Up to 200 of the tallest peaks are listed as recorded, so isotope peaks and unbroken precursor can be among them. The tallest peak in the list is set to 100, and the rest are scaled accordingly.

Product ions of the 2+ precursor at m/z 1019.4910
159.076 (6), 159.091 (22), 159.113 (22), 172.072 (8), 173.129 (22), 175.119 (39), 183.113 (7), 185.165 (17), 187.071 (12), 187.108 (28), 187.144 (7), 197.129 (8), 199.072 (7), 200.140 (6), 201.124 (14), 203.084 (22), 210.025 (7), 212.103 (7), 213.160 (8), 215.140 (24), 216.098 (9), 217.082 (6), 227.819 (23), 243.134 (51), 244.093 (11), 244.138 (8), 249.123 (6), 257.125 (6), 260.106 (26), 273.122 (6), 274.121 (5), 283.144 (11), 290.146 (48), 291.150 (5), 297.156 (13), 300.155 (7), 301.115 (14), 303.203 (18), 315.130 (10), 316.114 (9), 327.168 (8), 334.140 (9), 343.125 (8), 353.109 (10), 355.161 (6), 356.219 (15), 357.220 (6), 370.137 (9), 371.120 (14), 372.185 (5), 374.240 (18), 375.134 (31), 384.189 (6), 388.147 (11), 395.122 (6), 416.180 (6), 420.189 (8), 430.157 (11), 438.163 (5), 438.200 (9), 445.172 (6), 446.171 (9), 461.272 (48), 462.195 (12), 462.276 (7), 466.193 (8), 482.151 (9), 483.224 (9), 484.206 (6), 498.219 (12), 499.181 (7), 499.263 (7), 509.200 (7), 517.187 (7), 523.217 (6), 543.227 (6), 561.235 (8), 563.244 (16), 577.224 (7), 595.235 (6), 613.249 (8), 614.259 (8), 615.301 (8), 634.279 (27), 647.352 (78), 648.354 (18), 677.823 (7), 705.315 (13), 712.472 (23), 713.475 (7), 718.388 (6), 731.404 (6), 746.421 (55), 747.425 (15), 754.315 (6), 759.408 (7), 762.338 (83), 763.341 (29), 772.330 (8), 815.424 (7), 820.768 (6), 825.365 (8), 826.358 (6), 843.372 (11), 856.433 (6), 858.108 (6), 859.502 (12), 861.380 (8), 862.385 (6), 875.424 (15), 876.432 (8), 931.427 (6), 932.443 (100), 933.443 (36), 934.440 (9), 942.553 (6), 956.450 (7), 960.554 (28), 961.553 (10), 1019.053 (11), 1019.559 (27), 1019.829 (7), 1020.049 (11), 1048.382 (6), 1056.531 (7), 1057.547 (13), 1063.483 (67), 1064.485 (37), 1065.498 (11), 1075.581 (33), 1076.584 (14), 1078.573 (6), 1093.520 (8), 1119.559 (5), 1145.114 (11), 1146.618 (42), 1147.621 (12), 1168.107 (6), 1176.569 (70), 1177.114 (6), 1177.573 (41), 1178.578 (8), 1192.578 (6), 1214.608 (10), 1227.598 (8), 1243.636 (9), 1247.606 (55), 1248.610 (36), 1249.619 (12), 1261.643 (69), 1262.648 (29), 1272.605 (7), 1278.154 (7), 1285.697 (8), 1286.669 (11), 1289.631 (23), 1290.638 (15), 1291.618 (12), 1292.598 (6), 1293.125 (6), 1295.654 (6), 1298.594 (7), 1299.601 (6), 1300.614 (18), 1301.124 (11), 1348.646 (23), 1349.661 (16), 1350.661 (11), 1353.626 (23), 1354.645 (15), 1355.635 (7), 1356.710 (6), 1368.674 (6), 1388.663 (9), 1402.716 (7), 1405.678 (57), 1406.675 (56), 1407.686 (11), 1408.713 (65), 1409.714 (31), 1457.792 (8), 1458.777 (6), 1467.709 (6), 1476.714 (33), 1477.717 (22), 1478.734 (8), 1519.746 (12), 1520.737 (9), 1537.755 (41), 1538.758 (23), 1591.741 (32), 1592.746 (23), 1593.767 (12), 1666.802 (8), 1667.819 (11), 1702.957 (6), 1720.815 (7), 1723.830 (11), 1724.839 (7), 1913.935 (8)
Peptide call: LSNGEEFDADTIVWSAGVK [0.99]
Modifications: none
Formula: C90H136N22O32
Calculated mass: 2036.9691 Da
Mass error: -0.8 ppm
Backbone bonds with an ion: 15 of 18
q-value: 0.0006
Fragment matches: 647.352 = y6, 1261.643 = y12, 1408.713 = y13, 746.421 = y7, 461.272 = y5, 1146.618 = y11, 1537.755 = y14, 1075.581 = y10, 1409.714 = y13 isotope, 1262.648 = y12 isotope, 960.554 = y9, 1538.758 = y14 isotope, 159.091 = Imm-W, 173.129 = a2, 648.354 = y6 isotope, 374.240 = y4, 303.203 = y3, 747.425 = y7 isotope, 1076.584 = y10 isotope, 301.115 = int(NGE), 201.124 = b2, 297.156 = b3-H2O, 859.502 = y8, 1147.621 = y11 isotope, 1519.746 = y14-H2O, 1723.830 = y16, 388.147 = int(SNGE), 430.157 = int(NGEE), 961.553 = y9 isotope, 316.114 = int(GEE), 334.140 = int(FDA), 483.224 = b5-H2O, 216.098 = int(SAG), 1520.737 = y14-H2O isotope, 1243.636 = y12-H2O, 613.249 = b6-NH3, 1666.802 = y15, 183.113 = b2-H2O, 1724.839 = y16 isotope, 462.276 = y5 isotope, 484.206 = b5-NH3, 355.161 = b4-NH3, 372.185 = b4

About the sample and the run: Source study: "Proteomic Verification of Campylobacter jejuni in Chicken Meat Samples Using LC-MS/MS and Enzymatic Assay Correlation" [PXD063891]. Conditions of this sample: material: bacterial colonies isolated from retail chicken meat; medium: selective agar, microaerobic, 37 °C; extract: whole-cell lysate, in-gel trypsin digest. Cleavage enzyme: trypsin. Measured on Orbitrap Exploris 240.